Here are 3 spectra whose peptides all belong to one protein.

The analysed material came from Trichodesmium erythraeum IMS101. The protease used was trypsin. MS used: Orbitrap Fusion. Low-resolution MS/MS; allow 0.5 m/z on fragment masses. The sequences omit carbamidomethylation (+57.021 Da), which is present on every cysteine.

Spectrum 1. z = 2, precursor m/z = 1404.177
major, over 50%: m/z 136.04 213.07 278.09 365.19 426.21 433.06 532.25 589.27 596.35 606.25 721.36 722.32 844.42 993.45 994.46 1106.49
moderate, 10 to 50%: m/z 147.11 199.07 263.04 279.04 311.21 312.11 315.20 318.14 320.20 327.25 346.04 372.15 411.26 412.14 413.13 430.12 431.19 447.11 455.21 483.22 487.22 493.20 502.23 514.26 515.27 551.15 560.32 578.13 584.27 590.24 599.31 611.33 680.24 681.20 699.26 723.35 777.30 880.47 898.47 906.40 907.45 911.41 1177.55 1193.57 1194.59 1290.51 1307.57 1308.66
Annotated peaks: 721.36 [y6]; 606.25 [y5]; 365.19 [y3]; 136.04 [imm. Y]; 532.25 [b5]; 278.09 [y2]; 993.45 [y9]; 1106.49 [y10]; 213.07 [b2]; 1307.57 [y12]; 906.40 [y8]; 1193.57 [y11]; 147.11 [y1]; 514.26 [b5-H2O]; 1308.66 [y12+i]
Sequence: VIGFDYFDTESLLNSLSGQDQISMK
Chance of being right: 0.99

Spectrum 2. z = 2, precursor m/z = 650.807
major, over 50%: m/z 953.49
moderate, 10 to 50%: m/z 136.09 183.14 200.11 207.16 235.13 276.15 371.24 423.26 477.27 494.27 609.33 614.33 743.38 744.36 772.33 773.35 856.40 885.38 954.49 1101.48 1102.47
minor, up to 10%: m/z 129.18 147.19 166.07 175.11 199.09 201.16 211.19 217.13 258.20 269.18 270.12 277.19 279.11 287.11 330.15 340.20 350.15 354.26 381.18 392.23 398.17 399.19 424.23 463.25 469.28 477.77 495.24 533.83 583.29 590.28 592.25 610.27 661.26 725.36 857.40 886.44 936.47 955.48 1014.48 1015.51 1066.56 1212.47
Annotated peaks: 772.33 [y6]; 1101.48 [y9]; 183.14 [b2-NH3]; 200.11 [b2]; 494.27 [y4]; 423.26 [y3]; 477.27 [y4-NH3]; 609.33 [y5]; 885.38 [y7]; 1102.47 [y9+i]; 136.09 [imm. Y]; 773.35 [y6+i]; 276.15 [y2]; 886.44 [y7+i]; 258.20 [y2-H2O]; 1014.48 [y8]; 610.27 [y5+i]; 287.11 [b3]; 424.23 [y3+i]; 147.19 [y1]; 270.12 [b3-NH3]; 398.17 [b4-H2O]; 1015.51 [y8+i]; 495.24 [y4+i]; 269.18 [b3-H2O]; 592.25 [y5-NH3]; 1212.47 [y10-NH3]; 129.18 [y1-H2O]
Sequence: AQSEIYDAFEK
Chance of being right: 0.99

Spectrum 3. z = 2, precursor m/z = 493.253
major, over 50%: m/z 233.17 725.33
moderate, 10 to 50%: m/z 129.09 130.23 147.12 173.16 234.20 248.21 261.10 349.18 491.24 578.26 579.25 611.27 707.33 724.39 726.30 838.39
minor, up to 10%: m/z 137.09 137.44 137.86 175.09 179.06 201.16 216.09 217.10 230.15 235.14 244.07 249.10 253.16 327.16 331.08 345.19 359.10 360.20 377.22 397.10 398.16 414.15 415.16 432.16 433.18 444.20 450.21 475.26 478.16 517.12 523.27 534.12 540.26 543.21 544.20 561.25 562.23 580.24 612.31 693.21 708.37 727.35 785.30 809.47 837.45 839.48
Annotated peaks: 725.33 [y6]; 233.17 [a2]; 726.30 [y6+i]; 578.26 [y5]; 248.21 [y2]; 579.25 [y5+i]; 838.39 [y7]; 129.09 [y1-H2O]; 707.33 [y6-H2O]; 491.24 [y4]; 261.10 [b2]; 147.12 [y1]; 359.10 [y3-H2O]; 561.25 [y5-NH3]; 377.22 [y3]; 230.15 [y2-H2O]
Sequence: FIFSNETK
Chance of being right: 0.99

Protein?
dTDP-6-deoxy-L-hexose 3-O-methyltransferase (Tery_3108, Q10ZT3).

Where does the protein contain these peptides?
AQSEIYDAFEK (25-35), FIFSNETK (36-43), VIGFDYFDTESLLNSLSGQDQISMK (94-118).

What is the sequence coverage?
17%, that is 44 of 252 residues.